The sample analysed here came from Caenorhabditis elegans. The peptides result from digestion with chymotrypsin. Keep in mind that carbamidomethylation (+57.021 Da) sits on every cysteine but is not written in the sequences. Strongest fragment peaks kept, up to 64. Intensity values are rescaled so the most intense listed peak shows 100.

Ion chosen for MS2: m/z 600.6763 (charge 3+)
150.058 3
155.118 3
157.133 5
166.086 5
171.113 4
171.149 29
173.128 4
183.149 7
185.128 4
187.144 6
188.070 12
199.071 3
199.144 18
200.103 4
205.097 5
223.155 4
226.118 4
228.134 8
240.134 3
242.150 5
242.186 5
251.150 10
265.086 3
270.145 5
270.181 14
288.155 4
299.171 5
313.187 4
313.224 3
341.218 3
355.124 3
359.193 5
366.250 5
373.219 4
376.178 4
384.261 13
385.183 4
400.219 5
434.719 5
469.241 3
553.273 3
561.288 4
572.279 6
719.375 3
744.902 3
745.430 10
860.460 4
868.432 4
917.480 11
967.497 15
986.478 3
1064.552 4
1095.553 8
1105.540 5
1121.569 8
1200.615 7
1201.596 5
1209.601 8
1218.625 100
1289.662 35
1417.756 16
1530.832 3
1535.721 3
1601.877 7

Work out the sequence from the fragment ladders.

The neutral mass of the precursor (m/z 600.6763, 3+) is 1799.007 Da.

y-ion ladder, read starting at the C-terminus, from H2O plus a proton (19.018):
y 745.430: +726.412 = a gap of unknown composition
y 860.460: +115.030 = D
y 917.480: +57.020 = G
y 1064.552: +147.072 = F
y 1121.569: +57.017 = G
y 1218.625: +97.056 = P
y 1289.662: +71.037 = A
y 1417.756: +128.094 = K
y 1530.832: +113.076 = L/I
y 1601.877: +71.045 = A
From the final y ion to the full peptide (MH+): 198.14 = maybe V + V

b series, read from the N-terminus, beginning at a proton (1.007):
b2 199.144: +198.137 = maybe V + V
b3 270.181: +71.037 = A

Partial sequence: (198.137 Da)ALKAPGFGD(726.412 Da). L is written for L/I.

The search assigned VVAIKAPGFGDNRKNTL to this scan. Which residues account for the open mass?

VV accounts for the 198.137 gap (calc. 198.137).
NRKNTL accounts for the 726.412 gap (calc. 726.414).
Whole peptide: calculated 1799.005 Da, measured 1799.007.

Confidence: near certain
Interpreted peaks: 1218.625 y11+, 1289.662 y12+, 171.149 a2+, 199.144 b2+, 1417.756 y13+, 270.181 b3+, 384.261 internal-AIKA, 917.480 y8+, 745.430 y6+, 1121.569 y10+, 1200.615 y11-H2O+, 1601.877 y15+, 157.133 internal-AI-CO, 205.097 internal-GF, 242.186 a3+, 1201.596 y11-NH3+, 226.118 internal-APG, 561.288 y10++, 860.460 y7+, 373.219 y6++, 171.113 internal-VA, 185.128 internal-AI, 1064.552 y9+, 1530.832 y14+, 313.224 internal-AIK